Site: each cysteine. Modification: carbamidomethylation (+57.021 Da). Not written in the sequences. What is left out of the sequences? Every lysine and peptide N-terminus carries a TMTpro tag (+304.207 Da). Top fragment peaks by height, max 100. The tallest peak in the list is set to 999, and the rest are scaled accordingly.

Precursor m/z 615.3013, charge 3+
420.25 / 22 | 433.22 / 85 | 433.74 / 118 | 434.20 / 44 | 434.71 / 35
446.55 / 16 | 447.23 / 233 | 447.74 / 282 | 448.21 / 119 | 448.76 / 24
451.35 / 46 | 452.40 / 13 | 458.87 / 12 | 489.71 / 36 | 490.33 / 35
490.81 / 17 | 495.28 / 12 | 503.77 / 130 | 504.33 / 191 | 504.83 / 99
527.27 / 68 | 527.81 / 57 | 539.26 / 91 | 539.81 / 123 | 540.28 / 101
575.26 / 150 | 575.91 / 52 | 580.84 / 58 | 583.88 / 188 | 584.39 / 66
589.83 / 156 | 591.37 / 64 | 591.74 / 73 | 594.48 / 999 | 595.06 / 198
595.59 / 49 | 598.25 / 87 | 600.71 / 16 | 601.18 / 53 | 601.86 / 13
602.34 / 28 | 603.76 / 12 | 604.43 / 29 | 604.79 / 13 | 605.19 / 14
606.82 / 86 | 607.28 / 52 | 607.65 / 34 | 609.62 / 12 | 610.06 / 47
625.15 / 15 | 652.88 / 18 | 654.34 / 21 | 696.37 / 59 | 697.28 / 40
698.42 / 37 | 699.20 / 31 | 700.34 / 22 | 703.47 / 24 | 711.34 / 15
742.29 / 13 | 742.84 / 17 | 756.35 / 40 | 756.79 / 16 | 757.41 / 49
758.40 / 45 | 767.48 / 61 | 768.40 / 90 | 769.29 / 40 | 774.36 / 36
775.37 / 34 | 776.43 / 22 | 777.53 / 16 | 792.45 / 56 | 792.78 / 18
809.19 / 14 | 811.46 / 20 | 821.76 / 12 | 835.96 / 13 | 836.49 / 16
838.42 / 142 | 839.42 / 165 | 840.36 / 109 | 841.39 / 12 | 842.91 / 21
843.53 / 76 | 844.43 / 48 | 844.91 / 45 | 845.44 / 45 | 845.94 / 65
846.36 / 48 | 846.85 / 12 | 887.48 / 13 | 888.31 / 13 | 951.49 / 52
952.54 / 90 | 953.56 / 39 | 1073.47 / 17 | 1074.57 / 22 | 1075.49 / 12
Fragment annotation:
696.37: y5
767.48: y6
838.42: y7
951.49: y8
756.35: b4
447.23: b5++
503.77: b6++
539.26: b7++
575.26: b8++
Peptide call: ACYGHLAAWM[+15.9949]TSR, probability 90%
Theoretical neutral mass: 1842.8830 Da
Matched intensity: 15%
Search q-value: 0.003
Source protein: Dolichol-phosphate mannosyltransferase in lipid-linked oligosaccharide synthesis cluster (KY5_0150c, A0A291Q0Y8)
Position in protein: 267-279
Taxon: Streptomyces formicae
Measured neutral mass: 1842.882 Da
Stretches of unproven order: A1-G4, W9-R13

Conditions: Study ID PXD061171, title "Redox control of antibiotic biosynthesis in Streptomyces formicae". Source species: Streptomyces formicae. Experimental condition: material: whole-cell biomass; medium: SFM agar; time: 5 days growth. The protein sample was treated with trypsin for digestion. Run on Orbitrap Eclipse, fragmented with CID. The fragment scans are low resolution (about ±0.5 m/z).